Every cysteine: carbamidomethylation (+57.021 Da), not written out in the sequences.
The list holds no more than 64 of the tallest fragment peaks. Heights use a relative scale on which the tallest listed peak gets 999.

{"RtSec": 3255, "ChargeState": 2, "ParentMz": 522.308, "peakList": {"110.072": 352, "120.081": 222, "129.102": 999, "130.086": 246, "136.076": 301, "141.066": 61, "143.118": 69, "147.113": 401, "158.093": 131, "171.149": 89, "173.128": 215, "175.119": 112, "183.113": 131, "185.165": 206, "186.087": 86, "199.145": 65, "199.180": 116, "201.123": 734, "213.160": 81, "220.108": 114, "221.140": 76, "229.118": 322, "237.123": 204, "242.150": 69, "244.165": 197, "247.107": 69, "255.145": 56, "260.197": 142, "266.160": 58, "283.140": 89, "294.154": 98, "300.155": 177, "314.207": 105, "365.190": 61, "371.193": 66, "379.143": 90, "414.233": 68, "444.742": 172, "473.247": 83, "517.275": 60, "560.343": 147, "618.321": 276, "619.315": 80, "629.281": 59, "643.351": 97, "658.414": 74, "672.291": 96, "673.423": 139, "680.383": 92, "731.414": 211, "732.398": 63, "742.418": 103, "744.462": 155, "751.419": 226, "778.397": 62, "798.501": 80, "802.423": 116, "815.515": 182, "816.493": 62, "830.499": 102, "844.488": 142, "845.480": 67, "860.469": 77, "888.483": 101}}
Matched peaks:
129.102	y1-H2O
130.086	y1-NH3
147.113	y1
201.123	a2
229.118	b2
242.150	internal-ALG
260.197	y2
300.155	b3
371.193	b4
414.233	internal-LGDK
560.343	y5
673.423	y6
744.462	y7
Proposed peptides: {"DLAALGDKIK": 0.99}
Mods: none; Theoretical neutral mass: 1042.6023 Da; Matched intensity: 37%; Bond coverage: 6 of 9; Source protein: Spectrin alpha chain (GEV33_009626, A0A8J6HEM6); Protein positions: 1229-1238; Protein's organism: Tenebrio molitor; Measured neutral mass: 1042.601 Da

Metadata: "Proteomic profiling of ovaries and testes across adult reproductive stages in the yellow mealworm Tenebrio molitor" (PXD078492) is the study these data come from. Organism of origin: Tenebrio molitor. The study profiles the proteomes of adult yellow mealworm gonads to follow reproductive ageing. Ovaries and testes were taken from one eclosion cohort at 1, 20 and 50 days after eclosion: newly emerged adults, peak oviposition and post-peak. Sample conditions: material: ovary; time: 1 days post-eclosion. Enzyme used for proteolysis: trypsin. Spectra were recorded on Q Exactive HF using HCD fragmentation.